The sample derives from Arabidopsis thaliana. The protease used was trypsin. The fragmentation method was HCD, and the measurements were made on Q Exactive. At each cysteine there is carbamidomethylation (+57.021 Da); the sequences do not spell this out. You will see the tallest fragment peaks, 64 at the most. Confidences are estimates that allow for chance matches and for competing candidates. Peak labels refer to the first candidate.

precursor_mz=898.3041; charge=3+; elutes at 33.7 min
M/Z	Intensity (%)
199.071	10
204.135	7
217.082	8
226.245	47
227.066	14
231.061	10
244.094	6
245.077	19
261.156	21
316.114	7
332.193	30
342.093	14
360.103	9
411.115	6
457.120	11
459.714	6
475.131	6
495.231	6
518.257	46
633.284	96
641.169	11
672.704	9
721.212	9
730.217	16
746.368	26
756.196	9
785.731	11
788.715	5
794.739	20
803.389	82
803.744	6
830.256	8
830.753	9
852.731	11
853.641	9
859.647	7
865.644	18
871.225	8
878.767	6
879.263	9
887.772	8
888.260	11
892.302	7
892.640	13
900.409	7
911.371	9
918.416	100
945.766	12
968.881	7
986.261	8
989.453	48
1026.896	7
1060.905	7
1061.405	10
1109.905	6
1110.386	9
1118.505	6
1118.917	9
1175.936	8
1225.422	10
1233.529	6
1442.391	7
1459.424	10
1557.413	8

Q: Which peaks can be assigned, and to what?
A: 204.135 y2; 217.082 a2; 227.066 b2-H2O; 231.061 internal-DD; 244.094 internal-ADG; 245.077 b2; 261.156 y3; 316.114 internal-DEA; 332.193 y4; 342.093 b3-H2O; 360.103 b3; 457.120 b4-H2O; 459.714 y10++; 475.131 b4; 495.231 y11++; 518.257 y6; 633.284 y7; 746.368 y8; 803.389 y9; 803.744 b14-H3PO4++; 852.731 b14++; 865.644 p-H3PO4+++; 892.302 p-H2O+++; 892.640 p-H2O+++ isotope; 900.409 y10-H2O; 911.371 y18++; 918.416 y10; 945.766 b16++; 968.881 y19++; 989.453 y11; 1060.905 y21-H3PO4++; 1061.405 y21-H3PO4++ isotope; 1118.505 y12; 1175.936 y23-H3PO4++; 1233.529 y13; 1557.413 b13-H2O

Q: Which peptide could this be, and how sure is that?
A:
#1 EDDDS(ph)DDDDKDDDEADGLDGEAGGK 0.99

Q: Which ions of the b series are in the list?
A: b2, b3, b4, b14 and b16.

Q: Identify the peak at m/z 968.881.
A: The signal at m/z 968.881 corresponds to y19++, namely the last 19 residues (DDDKDDDEADGLDGEAGGK), charge 2+.

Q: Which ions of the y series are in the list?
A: y2, y3, y4, y6, y7, y8, y9, y10, y11, y12, y13, y18 and y19.

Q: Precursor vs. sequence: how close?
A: Theoretical m/z 898.3053; mass error -1.3 ppm.